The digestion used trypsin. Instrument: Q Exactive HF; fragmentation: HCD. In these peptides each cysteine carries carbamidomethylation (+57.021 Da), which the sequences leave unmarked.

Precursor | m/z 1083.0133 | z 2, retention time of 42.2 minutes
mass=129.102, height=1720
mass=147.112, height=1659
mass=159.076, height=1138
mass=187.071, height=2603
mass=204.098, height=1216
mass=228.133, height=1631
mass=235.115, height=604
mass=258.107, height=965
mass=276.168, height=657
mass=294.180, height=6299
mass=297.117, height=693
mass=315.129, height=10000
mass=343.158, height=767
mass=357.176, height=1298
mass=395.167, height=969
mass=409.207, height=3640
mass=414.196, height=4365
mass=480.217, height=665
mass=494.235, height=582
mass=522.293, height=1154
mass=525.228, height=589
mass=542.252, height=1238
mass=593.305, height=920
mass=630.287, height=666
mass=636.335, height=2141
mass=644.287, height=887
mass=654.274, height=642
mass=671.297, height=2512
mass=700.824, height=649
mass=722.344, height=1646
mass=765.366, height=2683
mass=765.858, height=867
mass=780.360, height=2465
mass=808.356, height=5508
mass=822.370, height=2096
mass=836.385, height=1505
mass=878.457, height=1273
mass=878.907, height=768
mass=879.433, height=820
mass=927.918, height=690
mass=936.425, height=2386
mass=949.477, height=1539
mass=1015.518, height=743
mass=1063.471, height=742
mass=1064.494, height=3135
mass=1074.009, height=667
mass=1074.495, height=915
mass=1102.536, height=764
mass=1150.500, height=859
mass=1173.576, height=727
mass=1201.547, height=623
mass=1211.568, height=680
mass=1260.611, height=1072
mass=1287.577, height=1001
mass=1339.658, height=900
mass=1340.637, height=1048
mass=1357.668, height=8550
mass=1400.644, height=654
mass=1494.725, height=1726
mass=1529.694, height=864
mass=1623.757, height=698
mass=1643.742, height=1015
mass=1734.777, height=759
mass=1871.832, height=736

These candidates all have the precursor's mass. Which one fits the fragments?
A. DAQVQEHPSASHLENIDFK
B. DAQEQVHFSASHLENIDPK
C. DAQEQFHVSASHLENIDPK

A. The number of matched b and y ions is 32 for A, 7 for B and 3 for C.

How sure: 0.99
Assigned peaks: 129.102 is y1-H2O; 147.112 is y1; 159.076 is a2; 187.071 is b2; 228.133 is internal QV; 258.107 is internal QE; 276.168 is y2-H2O; 294.180 is y2; 297.117 is b3-H2O; 315.129 is b3; 343.158 is internal NID; 357.176 is internal VQE; 395.167 is internal QEH; 409.207 is y3; 414.196 is b4; 480.217 is internal PSASH; 494.235 is internal VQEH; 522.293 is y4; 525.228 is b5-NH3; 542.252 is b5; 593.305 is internal PSASHL; 636.335 is y5; 644.287 is b12²⁺; 654.274 is b6-NH3; 671.297 is b6; 700.824 is b13²⁺; 765.366 is y6; 780.360 is a7; 808.356 is b7; 822.370 is b15²⁺; 878.457 is y7; 878.907 is b16²⁺; 927.918 is b17-NH3²⁺; 936.425 is b17²⁺; 1015.518 is y8; 1063.471 is b10; 1074.009 is precursor-H2O²⁺; 1074.495 is precursor-NH3²⁺; 1102.536 is y9; 1150.500 is b11; 1173.576 is y10; 1260.611 is y11; 1287.577 is b12; 1339.658 is y12-H2O; 1340.637 is y12-NH3; 1357.668 is y12; 1400.644 is b13; 1494.725 is y13; 1529.694 is b14; 1623.757 is y14; 1643.742 is b15; 1734.777 is y15-NH3; 1871.832 is b17